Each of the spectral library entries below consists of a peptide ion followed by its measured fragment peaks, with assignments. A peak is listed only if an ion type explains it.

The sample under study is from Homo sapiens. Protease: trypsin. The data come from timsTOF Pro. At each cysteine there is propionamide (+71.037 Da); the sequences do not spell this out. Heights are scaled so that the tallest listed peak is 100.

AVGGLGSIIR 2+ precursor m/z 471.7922
488.322 / 8 = y4 | 545.341 / 34 = y5 | 658.423 / 7 = y6 | 715.444 / 9 = y7 | 755.434 / 6 = y8-17 | 772.468 / 100 = y8
Reliability: 0.99

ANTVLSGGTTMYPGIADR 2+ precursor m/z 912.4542
287.136 / 28 = b3 | 361.186 / 15 = y3 | 368.194 / 32 = b4-18 | 386.205 / 28 = b4 | 499.293 / 19 = b5 | 568.314 / 19 = b6-18 | 586.329 / 14 = b6 | 628.344 / 100 = y6 | 791.408 / 33 = y7 | 1023.500 / 11 = y9 |
1181.567 / 11 = y11 | 1238.579 / 36 = y12 | 1325.612 / 42 = y13 | 1438.701 / 14 = y14
Reliability: 0.99

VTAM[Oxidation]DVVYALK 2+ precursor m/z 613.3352
435.156 / 27 = internal TAM[Oxidation]D | 477.753 / 34 = y8^2 | 494.299 / 42 = y4 | 593.367 / 80 = y5 | 692.435 / 57 = y6 | 807.459 / 100 = y7 | 890.496 / 24 = y8-64 | 954.491 / 51 = y8 | 961.535 / 37 = y9-64 | 962.541 / 44 = y9-64 13C |
1025.526 / 54 = y9
Reliability: 0.99

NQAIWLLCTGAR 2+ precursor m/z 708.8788
226.086 / 8 = b2-17 | 297.122 / 12 = b3-17 | 314.148 / 48 = b3 | 404.224 / 7 = y4 | 410.210 / 10 = b4-17 | 427.231 / 32 = b4 | 578.274 / 33 = y5 | 595.306 / 6 = b5-18 | 596.287 / 8 = b5-17 | 613.307 / 17 = b5 |
691.356 / 59 = y6 | 804.438 / 50 = y7 | 990.518 / 100 = y8 | 1103.607 / 25 = y9 | 1174.643 / 35 = y10
Reliability: 0.99